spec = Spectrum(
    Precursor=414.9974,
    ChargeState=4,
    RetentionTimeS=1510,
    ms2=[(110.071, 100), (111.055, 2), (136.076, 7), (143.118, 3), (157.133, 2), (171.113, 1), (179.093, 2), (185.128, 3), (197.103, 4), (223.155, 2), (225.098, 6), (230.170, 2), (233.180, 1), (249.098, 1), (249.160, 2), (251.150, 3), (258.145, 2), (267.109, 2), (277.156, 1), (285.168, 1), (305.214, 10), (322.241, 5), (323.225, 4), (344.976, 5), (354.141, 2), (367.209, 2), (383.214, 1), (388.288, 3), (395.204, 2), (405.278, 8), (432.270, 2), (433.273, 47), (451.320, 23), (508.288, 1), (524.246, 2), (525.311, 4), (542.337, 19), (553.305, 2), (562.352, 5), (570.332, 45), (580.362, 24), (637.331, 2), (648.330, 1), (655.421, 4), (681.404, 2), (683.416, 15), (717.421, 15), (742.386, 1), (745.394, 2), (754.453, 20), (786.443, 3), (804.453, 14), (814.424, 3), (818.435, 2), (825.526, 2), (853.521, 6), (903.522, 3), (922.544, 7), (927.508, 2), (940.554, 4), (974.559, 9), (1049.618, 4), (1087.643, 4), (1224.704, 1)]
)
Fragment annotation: 451.320 -> y1 +K(+304.21), 580.362 -> y2 +E, 717.421 -> y3 +H, 804.453 -> y4 +S, 903.522 -> y5 +V, 974.559 -> y6 +A, 1087.643 -> y7 +L, 1224.704 -> y8 +H, 433.273 -> b1 +(+304.21)-Q, 570.332 -> b2 +H, 683.416 -> b3 +L, 754.453 -> b4 +A, 853.521 -> b5 +V, 940.554 -> b6 +S, 562.352 -> y2-H2O, 786.443 -> y4-H2O, 553.305 -> b2-NH3, 277.156 -> b2-NH3++, 922.544 -> b6-H2O, 405.278 -> a1, 542.337 -> a2, 655.421 -> a3, 825.526 -> a5, 143.118 -> internal AV-CO, 157.133 -> internal LA-CO, 171.113 -> internal AV, 185.128 -> internal LA, 197.103 -> internal SH-CO, 223.155 -> internal HL-CO, 225.098 -> internal SH, 249.098 -> internal HE-H2O, 251.150 -> internal HL, 258.145 -> internal AVS, 267.109 -> internal HE, 354.141 -> internal SHE, 395.204 -> internal AVSH, 110.071 -> imm(H), 305.214 -> cleaved tag
Assignment: (+304.21)-QHLAVSHEK(+304.21)
Certainty: 99%
Close rivals: n/a
Mods: a TMTpro tag on the N-terminus and a TMTpro tag on K9
Molecular formula: C61[13C]14H123N17[15N]4O20
Precursor mass error: +0.0 ppm
Share of listed intensity explained: 86%
Bond coverage: 8 of 8
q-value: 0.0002
Measured neutral mass: 1655.960 Da

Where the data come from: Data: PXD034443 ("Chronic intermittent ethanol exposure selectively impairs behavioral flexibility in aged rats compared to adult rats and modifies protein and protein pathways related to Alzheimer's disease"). Species: Rattus norvegicus. The sample: material: hippocampus; time: aged (70 weeks old at start); tmt mix: ethanol gavage and water gavage rats; fraction: 4. The digestion used trypsin. The data come from Q Exactive HF.